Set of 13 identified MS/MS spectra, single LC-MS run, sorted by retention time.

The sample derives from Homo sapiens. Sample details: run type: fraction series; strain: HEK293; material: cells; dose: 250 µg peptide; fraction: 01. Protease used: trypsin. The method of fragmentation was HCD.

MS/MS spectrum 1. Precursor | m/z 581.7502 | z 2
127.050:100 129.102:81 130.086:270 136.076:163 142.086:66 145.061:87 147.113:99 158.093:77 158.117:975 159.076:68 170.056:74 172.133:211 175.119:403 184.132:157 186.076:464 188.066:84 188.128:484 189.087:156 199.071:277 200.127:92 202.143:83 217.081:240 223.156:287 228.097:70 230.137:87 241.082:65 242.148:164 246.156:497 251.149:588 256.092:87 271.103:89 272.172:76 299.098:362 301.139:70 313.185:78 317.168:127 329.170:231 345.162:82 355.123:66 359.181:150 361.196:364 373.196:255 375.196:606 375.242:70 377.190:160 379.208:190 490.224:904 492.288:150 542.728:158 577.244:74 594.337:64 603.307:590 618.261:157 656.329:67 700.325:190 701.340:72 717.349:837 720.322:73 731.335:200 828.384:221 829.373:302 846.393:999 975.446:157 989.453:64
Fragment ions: 175.119 -> y1, 246.156 -> y2, 375.196 -> y3, 490.224 -> y4, 603.307 -> y5, 717.349 -> y6, 359.181 -> y6(2+), 846.393 -> y7, 975.446 -> y8, 188.066 -> b2, 158.093 -> y1-NH3, 700.325 -> y6-NH3, 828.384 -> y7-H2O, 829.373 -> y7-NH3, 170.056 -> b2-H2O, 299.098 -> b3-H2O, 189.087 -> int SE-CO, 199.071 -> int SE-H2O, 217.081 -> int SE
What it could be:
- (carb)-GSEENLDEAR | 0.99
Mods: carbamylation on the N-terminus

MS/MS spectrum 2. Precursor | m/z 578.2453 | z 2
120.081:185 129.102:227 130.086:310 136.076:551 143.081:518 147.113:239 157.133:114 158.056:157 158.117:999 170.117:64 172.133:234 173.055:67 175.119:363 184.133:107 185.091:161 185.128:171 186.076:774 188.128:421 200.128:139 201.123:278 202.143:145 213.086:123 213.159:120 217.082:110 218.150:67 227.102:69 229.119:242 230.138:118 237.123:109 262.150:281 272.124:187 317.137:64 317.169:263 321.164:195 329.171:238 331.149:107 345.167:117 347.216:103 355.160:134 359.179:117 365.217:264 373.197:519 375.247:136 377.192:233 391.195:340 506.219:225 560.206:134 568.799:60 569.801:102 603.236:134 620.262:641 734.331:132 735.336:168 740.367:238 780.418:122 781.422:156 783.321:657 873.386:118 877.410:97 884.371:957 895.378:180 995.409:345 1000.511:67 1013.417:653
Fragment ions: 175.119 -> y1, 262.150 -> y2, 391.195 -> y3, 506.219 -> y4, 620.262 -> y5, 783.321 -> y6, 884.371 -> y7, 1013.417 -> y8, 143.081 -> b1, 272.124 -> b2, 603.236 -> y5-NH3, 995.409 -> y8-H2O, 355.160 -> b3-H2O, 136.076 -> imm Y
What it could be:
- (carb)-VETYNDESR | 0.99
Mods: carbamylation on the N-terminus

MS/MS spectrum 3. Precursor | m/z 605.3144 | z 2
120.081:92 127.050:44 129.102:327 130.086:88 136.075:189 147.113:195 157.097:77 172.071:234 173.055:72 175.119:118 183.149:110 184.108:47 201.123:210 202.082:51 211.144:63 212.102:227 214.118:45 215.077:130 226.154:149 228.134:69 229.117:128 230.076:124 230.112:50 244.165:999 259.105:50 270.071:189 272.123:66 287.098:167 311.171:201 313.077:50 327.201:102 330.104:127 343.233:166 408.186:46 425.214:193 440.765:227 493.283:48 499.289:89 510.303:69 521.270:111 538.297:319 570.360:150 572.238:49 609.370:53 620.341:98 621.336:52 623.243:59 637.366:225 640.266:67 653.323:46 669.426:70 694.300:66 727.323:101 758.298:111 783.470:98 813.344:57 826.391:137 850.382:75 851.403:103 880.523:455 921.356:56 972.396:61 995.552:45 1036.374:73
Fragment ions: 147.113 -> y1, 244.165 -> y2, 343.233 -> y3, 570.360 -> y5, 669.426 -> y6, 783.470 -> y7, 880.523 -> y8, 440.765 -> y8(2+), 995.552 -> y9, 215.077 -> b2, 330.104 -> b3, 640.266 -> b6, 129.102 -> y1-H2O, 130.086 -> y1-NH3, 226.154 -> y2-H2O, 313.077 -> b3-NH3, 623.243 -> b6-NH3, 311.171 -> int PNV, 327.201 -> int VNI, 425.214 -> int PNVN, 538.297 -> int PNVNI, 637.366 -> int PNVNIV
What it could be:
- (carb)-GNDPNVNIVPK | 0.99
Mods: carbamylation on the N-terminus

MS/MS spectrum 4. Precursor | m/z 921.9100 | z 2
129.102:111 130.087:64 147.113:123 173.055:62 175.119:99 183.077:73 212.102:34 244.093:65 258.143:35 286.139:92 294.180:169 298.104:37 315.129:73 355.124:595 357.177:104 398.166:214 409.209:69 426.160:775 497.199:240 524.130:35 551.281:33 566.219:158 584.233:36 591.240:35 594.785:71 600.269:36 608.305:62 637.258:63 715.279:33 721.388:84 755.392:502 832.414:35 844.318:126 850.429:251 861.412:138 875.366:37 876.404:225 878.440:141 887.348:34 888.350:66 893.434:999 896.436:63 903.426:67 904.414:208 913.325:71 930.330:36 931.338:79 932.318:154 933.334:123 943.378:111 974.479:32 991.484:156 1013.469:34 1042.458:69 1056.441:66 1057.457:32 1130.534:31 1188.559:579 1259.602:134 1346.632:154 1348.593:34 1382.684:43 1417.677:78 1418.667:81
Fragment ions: 147.113 -> y1, 861.412 -> y7, 1188.559 -> y10, 594.785 -> y10(2+), 1259.602 -> y11, 1346.632 -> y12, 1417.677 -> y13, 183.077 -> b2, 298.104 -> b3, 355.124 -> b4, 426.160 -> b5, 497.199 -> b6, 584.233 -> b7, 129.102 -> y1-H2O, 130.087 -> y1-NH3, 566.219 -> b7-H2O, 637.258 -> b8-H2O, 398.166 -> a5, 244.093 -> int ADG, 315.129 -> int ADGA, 357.177 -> int SAPT, 715.279 -> int PTEEEE
What it could be:
- (pyro)-QADGAASAPTEEEEEVVK | 0.99
Mods: cyclisation to pyroglutamate on the N-terminus

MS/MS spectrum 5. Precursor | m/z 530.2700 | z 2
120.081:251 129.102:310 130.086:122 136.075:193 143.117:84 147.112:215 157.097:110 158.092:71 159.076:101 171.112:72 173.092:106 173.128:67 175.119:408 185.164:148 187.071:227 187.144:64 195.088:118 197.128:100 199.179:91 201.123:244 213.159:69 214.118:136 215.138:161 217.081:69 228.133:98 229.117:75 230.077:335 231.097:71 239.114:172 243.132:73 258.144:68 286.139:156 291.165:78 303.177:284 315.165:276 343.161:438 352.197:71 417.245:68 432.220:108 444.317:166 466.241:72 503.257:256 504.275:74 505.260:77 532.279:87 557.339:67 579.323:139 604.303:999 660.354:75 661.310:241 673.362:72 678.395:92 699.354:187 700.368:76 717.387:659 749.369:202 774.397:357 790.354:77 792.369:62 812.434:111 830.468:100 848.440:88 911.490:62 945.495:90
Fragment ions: 175.119 -> y1, 303.177 -> y2, 432.220 -> y3, 503.257 -> y4, 604.303 -> y5, 717.387 -> y6, 830.468 -> y7, 945.495 -> y8, 230.077 -> b2, 343.161 -> b3, 158.092 -> y1-NH3, 315.165 -> a3
What it could be:
- (carb)-ADLLTAEQR | 0.99
Mods: carbamylation on the N-terminus

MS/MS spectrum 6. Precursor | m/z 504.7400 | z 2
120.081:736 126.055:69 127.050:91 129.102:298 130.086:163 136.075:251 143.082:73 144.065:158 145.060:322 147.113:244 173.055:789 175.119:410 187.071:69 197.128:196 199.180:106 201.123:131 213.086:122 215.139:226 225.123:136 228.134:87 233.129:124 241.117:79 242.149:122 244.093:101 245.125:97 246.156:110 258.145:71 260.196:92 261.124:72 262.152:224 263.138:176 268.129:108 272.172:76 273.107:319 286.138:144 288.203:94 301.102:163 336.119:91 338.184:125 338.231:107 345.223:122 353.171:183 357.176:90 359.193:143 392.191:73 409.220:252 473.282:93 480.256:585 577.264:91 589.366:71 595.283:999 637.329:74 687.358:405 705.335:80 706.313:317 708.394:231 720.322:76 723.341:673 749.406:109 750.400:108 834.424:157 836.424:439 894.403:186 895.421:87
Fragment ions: 175.119 -> y1, 262.152 -> y2, 409.220 -> y3, 480.256 -> y4, 595.283 -> y5, 723.341 -> y6, 836.424 -> y7, 173.055 -> b1, 286.138 -> b2, 245.125 -> y2-NH3, 392.191 -> y3-NH3, 705.335 -> y6-H2O, 706.313 -> y6-NH3, 353.171 -> y6-H2O(2+), 268.129 -> b2-H2O, 145.060 -> a1, 258.145 -> a2, 187.071 -> int DA, 242.149 -> int LQ, 244.093 -> int QD, 357.176 -> int LQD, 120.081 -> imm F
What it could be:
- (carb)-ELQDAFSR | 0.99
Mods: carbamylation on the N-terminus

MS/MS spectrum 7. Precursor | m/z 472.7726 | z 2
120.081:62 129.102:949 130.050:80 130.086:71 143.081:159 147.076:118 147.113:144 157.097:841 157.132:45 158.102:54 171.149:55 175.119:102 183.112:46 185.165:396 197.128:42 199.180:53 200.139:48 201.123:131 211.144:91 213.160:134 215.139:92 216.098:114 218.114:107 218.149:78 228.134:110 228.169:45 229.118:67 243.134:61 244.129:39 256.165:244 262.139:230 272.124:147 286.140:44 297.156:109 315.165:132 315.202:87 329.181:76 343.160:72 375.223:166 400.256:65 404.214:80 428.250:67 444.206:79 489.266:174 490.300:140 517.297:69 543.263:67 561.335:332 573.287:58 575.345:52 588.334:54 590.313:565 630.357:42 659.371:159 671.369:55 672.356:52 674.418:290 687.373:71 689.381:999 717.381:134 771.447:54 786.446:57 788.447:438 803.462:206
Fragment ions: 147.113 -> y1, 262.139 -> y2, 375.223 -> y3, 489.266 -> y4, 590.313 -> y5, 689.381 -> y6, 788.447 -> y7, 157.097 -> b1, 256.165 -> b2, 130.086 -> y1-NH3, 244.129 -> y2-H2O, 573.287 -> y5-NH3, 671.369 -> y6-H2O, 672.356 -> y6-NH3, 129.102 -> a1, 228.169 -> a2, 183.112 -> int VT-H2O, 200.139 -> int NL-CO, 201.123 -> int VT, 216.098 -> int TN, 228.134 -> int NL, 229.118 -> int LD, 297.156 -> int VTN-H2O, 315.165 -> int VTN, 329.181 -> int TNL, 343.160 -> int NLD, 428.250 -> int VTNL, 444.206 -> int TNLD, 158.102 -> b1 isotope
What it could be:
- (carb)-LVVTNLDK | 0.99
Mods: carbamylation on the N-terminus

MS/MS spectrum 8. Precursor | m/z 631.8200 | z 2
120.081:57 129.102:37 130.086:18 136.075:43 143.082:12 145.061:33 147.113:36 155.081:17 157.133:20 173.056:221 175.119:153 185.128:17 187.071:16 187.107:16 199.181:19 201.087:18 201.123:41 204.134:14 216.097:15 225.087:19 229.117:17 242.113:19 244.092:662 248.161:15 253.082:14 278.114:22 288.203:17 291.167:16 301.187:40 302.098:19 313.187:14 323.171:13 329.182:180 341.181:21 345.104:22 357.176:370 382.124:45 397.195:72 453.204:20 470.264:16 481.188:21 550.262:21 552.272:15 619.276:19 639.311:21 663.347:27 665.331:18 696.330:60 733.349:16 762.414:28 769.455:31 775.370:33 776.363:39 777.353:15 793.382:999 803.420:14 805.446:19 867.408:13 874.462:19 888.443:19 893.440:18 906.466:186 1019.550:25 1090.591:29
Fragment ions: 175.119 -> y1, 453.204 -> y3, 552.272 -> y4, 639.311 -> y5, 696.330 -> y6, 793.382 -> y7, 397.195 -> y7(2+), 906.466 -> y8, 1019.550 -> y9, 1090.591 -> y10, 173.056 -> b1, 244.092 -> b2, 357.176 -> b3, 470.264 -> b4, 775.370 -> y7-H2O, 776.363 -> y7-NH3, 145.061 -> a1, 216.097 -> a2, 329.182 -> a3, 155.081 -> int PG, 157.133 -> int AI-CO, 185.128 -> int AI, 187.107 -> int SV, 242.113 -> int PGS, 341.181 -> int PGSV, 619.276 -> int PGSVYD, 136.075 -> imm Y
What it could be:
- (carb)-EAIIPGSVYDR | 0.99
Mods: carbamylation on the N-terminus

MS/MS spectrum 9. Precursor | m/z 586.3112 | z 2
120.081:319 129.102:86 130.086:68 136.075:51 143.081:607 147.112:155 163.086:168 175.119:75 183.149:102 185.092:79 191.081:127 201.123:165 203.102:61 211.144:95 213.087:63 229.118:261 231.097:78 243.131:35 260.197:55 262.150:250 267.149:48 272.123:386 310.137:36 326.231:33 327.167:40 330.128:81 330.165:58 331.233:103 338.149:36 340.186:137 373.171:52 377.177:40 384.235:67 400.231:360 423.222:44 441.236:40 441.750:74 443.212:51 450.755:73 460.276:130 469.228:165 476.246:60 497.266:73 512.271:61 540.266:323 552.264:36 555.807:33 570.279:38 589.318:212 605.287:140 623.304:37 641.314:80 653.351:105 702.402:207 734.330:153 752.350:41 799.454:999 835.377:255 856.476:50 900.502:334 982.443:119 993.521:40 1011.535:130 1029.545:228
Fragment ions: 147.112 -> y1, 260.197 -> y2, 331.233 -> y3, 460.276 -> y4, 589.318 -> y5, 702.402 -> y6, 799.454 -> y7, 400.231 -> y7(2+), 900.502 -> y8, 450.755 -> y8(2+), 1029.545 -> y9, 143.081 -> b1, 272.123 -> b2, 373.171 -> b3, 129.102 -> y1-H2O, 130.086 -> y1-NH3, 441.750 -> y8-H2O(2+), 1011.535 -> y9-H2O, 183.149 -> int PL-CO, 203.102 -> int ET-CO, 211.144 -> int PL, 213.087 -> int ET-H2O, 231.097 -> int ET, 243.131 -> int LE, 330.128 -> int EEA, 340.186 -> int PLE, 441.236 -> int ETPL, 443.212 -> int LEEA, 469.228 -> int PLEE, 540.266 -> int PLEEA, 653.351 -> int PLEEAI
What it could be:
- (carb)-VETPLEEAIK | 0.99
Mods: carbamylation on the N-terminus

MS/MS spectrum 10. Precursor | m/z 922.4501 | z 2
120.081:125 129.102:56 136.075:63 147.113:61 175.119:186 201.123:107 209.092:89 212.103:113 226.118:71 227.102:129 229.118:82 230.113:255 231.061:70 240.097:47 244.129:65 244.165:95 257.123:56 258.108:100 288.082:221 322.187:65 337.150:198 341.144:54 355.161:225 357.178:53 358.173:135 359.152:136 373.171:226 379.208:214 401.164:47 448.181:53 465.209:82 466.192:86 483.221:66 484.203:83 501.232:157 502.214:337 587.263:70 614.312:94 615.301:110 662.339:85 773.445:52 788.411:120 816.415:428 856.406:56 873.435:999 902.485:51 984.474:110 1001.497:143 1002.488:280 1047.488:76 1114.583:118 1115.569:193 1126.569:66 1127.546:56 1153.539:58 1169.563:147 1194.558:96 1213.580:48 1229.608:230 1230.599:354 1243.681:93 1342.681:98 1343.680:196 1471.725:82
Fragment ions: 175.119 -> y1, 322.187 -> y2, 379.208 -> y3, 662.339 -> y5, 816.415 -> y7, 873.435 -> y8, 1001.497 -> y9, 1114.583 -> y10, 1229.608 -> y11, 1342.681 -> y12, 856.406 -> y8-NH3, 984.474 -> y9-NH3, 212.103 -> int GPG, 357.178 -> int QID, 358.173 -> int TQQ, 120.081 -> imm F
What it could be:
- (carb)-TTQQIDLQGPGPWGFR | 0.99
Mods: carbamylation on the N-terminus

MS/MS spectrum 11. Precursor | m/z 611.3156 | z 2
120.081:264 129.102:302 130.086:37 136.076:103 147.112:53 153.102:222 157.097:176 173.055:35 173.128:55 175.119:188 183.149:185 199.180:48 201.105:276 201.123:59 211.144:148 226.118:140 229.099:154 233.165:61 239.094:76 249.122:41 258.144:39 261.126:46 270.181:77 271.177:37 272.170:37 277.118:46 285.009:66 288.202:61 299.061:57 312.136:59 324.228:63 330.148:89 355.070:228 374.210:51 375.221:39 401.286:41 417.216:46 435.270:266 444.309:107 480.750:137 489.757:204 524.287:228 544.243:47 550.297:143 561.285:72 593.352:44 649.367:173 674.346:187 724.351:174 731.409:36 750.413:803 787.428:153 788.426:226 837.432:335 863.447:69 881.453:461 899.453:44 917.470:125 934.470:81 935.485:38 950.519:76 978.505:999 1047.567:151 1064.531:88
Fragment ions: 175.119 -> y1, 288.202 -> y2, 435.270 -> y3, 550.297 -> y4, 649.367 -> y5, 750.413 -> y6, 881.453 -> y7, 978.505 -> y8, 489.757 -> y8(2+), 271.177 -> y2-NH3, 863.447 -> y7-H2O, 480.750 -> y8-H2O(2+), 226.118 -> b2-H2O, 173.128 -> int TV-CO, 183.149 -> int IP-CO, 201.105 -> int PM-CO, 201.123 -> int TV, 211.144 -> int IP, 229.099 -> int PM, 312.136 -> int PMT-H2O, 330.148 -> int PMT, 544.243 -> int PMTVD, 120.081 -> imm F
What it could be:
- (carb)-SIPMTVDFIR | 0.99
Mods: carbamylation on the N-terminus

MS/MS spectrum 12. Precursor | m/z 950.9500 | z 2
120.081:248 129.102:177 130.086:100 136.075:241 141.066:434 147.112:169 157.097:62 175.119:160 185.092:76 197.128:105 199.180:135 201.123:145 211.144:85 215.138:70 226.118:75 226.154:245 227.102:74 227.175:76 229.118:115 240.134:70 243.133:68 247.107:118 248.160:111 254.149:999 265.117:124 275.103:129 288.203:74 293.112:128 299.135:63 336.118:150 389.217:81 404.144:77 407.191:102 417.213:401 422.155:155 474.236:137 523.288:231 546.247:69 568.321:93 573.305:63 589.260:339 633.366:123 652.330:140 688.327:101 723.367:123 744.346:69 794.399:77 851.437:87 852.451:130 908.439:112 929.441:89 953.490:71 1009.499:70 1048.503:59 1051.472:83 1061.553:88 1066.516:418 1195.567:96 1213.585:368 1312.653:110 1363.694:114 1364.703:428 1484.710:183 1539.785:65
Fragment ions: 147.112 -> y1, 248.160 -> y2, 523.288 -> y4, 652.330 -> y5, 723.367 -> y6, 794.399 -> y7, 908.439 -> y8, 1009.499 -> y9, 1066.516 -> y10, 1213.585 -> y11, 1312.653 -> y12, 1484.710 -> y14, 141.066 -> b1, 254.149 -> b2, 417.213 -> b3, 474.236 -> b4, 589.260 -> b5, 688.327 -> b6, 129.102 -> y1-H2O, 130.086 -> y1-NH3, 1048.503 -> y10-H2O, 1195.567 -> y11-H2O, 226.154 -> a2, 389.217 -> a3, 336.118 -> int YGD, 120.081 -> imm F, 136.075 -> imm Y
What it could be:
- (carb)-PLYGDVFGTNAAEFQTK | 0.99
Mods: carbamylation on the N-terminus

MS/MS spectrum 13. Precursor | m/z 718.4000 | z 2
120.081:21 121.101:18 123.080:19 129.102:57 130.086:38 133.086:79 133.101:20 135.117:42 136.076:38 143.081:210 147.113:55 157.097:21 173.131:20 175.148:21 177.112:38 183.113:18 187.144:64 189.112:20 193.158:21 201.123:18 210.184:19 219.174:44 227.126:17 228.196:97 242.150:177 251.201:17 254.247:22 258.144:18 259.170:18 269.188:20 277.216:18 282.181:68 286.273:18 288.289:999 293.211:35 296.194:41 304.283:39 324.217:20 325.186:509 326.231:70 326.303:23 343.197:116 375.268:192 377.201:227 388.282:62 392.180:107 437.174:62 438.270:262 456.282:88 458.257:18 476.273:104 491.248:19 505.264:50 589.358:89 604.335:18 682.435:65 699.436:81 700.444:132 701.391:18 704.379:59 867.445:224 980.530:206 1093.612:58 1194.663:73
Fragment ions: 147.113 -> y1, 377.201 -> y3, 476.273 -> y4, 589.358 -> y5, 704.379 -> y6, 867.445 -> y7, 980.530 -> y8, 1093.612 -> y9, 1194.663 -> y10, 143.081 -> b1, 242.150 -> b2, 343.197 -> b3, 456.282 -> b4, 129.102 -> y1-H2O, 130.086 -> y1-NH3, 258.144 -> y2-H2O, 458.257 -> y4-H2O, 325.186 -> b3-H2O, 438.270 -> b4-H2O, 183.113 -> int VT-H2O, 201.123 -> int VT, 392.180 -> int LYD, 491.248 -> int YDLV, 505.264 -> int LLYD, 136.076 -> imm Y
What it could be:
- (carb)-VVTLLYDLVTEK | 0.99
Mods: carbamylation on the N-terminus